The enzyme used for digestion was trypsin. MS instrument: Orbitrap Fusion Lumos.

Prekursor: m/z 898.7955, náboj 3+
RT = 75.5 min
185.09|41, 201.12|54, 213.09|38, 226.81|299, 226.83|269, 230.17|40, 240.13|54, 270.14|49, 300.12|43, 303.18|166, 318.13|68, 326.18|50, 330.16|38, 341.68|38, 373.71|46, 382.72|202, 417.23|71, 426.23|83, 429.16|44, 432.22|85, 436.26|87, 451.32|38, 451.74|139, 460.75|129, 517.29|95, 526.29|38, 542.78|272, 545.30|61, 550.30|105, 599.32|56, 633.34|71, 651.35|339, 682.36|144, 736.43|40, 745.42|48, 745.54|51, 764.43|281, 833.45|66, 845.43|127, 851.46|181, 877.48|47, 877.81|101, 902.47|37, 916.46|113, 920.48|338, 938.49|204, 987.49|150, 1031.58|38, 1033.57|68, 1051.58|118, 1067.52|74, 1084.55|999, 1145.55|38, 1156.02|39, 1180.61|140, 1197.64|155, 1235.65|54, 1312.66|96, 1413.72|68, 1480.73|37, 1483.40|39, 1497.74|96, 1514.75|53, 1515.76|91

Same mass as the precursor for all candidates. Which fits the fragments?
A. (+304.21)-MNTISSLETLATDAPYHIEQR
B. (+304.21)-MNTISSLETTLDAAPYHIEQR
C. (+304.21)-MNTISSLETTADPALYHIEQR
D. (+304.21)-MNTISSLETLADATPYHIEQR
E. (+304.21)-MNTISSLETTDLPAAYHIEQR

(+304.21)-MNTISSLETTDLPAAYHIEQR, candidate E. Series b and y, matched ions: 16 for A, 19 for B, 17 for C, 16 for D and 24 for E.

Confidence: secure, 99%
Labelled peaks: 303.18 [y2], 432.22 [y3], 545.30 [y4], 682.36 [y5], 341.68 [y5^2], 845.43 [y6], 916.46 [y7], 987.49 [y8], 1084.55 [y9], 542.78 [y9^2], 1197.64 [y10], 599.32 [y10^2], 1312.66 [y11], 1413.72 [y12], 1514.75 [y13], 436.26 [b1], 550.30 [b2], 651.35 [b3], 764.43 [b4], 851.46 [b5], 938.49 [b6], 1051.58 [b7], 1180.61 [b8], 1497.74 [b11], 1067.52 [y9-NH3], 633.34 [b3-H2O], 833.45 [b5-H2O], 920.48 [b6-H2O], 1033.57 [b7-H2O], 1480.73 [b11-NH3], 201.12 [int(IS)], 240.13 [int(PAA)], 300.12 [int(TTD-H2O)], 318.13 [int(TTD)], 330.16 [int(SLE)], 1515.76 [y13 iso1]